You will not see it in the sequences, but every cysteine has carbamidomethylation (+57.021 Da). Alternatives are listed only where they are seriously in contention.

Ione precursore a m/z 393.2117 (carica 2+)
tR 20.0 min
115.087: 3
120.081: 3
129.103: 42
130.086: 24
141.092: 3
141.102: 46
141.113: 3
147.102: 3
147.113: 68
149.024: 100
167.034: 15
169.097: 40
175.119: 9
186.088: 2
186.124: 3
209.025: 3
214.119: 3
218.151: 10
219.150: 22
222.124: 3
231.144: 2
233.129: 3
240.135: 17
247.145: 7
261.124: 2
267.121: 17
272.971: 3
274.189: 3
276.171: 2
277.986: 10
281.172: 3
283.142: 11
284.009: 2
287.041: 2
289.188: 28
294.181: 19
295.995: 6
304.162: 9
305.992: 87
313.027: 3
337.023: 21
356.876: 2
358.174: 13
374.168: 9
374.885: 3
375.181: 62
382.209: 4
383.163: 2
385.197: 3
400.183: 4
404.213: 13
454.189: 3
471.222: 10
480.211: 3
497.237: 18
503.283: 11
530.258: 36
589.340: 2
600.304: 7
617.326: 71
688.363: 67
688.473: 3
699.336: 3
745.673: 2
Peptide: PANVDAAK, 99%
Modified residues: none; Formula: C33H56N10O12; Calculated monoisotopic mass: 784.4079 Da; Protein match: Ubiquitin-conjugating enzyme E2 G1 (UBE2G1, P62253); Residues: 136-143; Protein's organism: Homo sapiens; Measured neutral mass: 784.409 Da; Stretches of unproven order: none
Interpreted peaks:
129.10: y1-18
130.09: y1-17
141.10: a2
147.11: y1
169.10: b2
186.09: int. AN
186.12: int. NV-28
214.12: int. NV
218.15: y2
283.14: b3
289.19: y3
382.21: b4
400.18: int. ANVD
404.21: y4
480.21: b5-17
497.24: b5
503.28: y5
600.30: y6-17
617.33: y6
688.36: y7

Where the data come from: The origin of the sample is Homo sapiens. The method of fragmentation was HCD.